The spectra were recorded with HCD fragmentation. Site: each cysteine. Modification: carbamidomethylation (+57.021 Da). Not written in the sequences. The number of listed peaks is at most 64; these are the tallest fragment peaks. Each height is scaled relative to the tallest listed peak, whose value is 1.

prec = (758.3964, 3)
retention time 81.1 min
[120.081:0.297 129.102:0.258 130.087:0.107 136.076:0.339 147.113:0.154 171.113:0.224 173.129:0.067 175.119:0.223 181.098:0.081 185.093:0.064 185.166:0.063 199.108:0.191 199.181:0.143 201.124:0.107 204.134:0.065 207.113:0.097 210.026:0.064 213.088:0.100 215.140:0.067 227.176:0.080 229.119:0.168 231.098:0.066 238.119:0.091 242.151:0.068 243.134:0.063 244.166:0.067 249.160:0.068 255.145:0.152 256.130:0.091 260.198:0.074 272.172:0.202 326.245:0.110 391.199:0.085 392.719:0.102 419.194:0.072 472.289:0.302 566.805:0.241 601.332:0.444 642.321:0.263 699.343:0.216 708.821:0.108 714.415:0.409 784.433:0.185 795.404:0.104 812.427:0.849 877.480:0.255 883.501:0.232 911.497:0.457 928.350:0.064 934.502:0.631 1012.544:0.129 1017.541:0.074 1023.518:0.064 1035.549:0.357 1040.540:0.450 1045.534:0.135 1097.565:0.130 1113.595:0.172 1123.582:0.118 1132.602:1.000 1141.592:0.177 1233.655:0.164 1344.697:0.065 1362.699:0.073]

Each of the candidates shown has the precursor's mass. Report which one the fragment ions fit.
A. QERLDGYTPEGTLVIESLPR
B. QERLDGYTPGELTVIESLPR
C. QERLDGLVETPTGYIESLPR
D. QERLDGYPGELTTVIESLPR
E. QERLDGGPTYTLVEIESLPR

C: QERLDGLVETPTGYIESLPR.

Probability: 99%
Annotated peaks: 136.08 [imm Y]; 171.11 [GL internal]; 173.13 [SL-CO internal]; 175.12 [y_1]; 181.10 [TP-H2O internal]; 199.11 [TP internal]; 201.12 [SL internal]; 213.09 [ET-H2O internal]; 215.14 [IE-CO internal]; 229.12 [LD internal]; 231.10 [ET internal]; 238.12 [PTG-H2O internal]; 243.13 [IE internal]; 255.15 [y_2-NH3]; 256.13 [PTG internal]; 272.17 [y_2]; 419.19 [PTGY internal]; 472.29 [y_4]; 566.81 [y_10^2+]; 601.33 [y_5]; 642.32 [b_5]; 699.34 [b_6]; 714.42 [y_6]; 784.43 [a_7]; 795.40 [b_7-NH3]; 812.43 [b_7]; 877.48 [y_7]; 883.50 [a_8]; 911.50 [b_8]; 934.50 [y_8]; 1012.54 [a_9]; 1017.54 [y_9-H2O]; 1023.52 [b_9-NH3]; 1035.55 [y_9]; 1040.54 [b_9]; 1113.60 [a_10]; 1123.58 [b_10-H2O]; 1132.60 [y_10]; 1141.59 [b_10]; 1233.66 [y_11]; 1362.70 [y_12]